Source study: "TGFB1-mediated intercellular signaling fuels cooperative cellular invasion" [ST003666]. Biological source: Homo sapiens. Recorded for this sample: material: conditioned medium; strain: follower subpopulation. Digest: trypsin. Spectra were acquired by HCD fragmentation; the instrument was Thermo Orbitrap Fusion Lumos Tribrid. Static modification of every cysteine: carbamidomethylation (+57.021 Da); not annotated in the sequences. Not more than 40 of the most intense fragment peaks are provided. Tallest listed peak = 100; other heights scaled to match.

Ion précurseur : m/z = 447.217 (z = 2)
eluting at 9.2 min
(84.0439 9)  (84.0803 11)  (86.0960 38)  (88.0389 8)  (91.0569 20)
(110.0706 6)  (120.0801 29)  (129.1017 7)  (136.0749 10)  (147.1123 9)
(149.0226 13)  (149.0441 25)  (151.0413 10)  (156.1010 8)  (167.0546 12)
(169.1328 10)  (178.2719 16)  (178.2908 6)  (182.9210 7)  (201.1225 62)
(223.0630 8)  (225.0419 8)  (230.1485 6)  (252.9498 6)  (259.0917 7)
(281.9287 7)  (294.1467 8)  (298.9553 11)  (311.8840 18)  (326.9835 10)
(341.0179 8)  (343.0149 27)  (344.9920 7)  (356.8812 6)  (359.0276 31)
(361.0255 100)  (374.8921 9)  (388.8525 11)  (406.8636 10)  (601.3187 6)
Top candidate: no reliable match
Neutral mass: 892.419 Da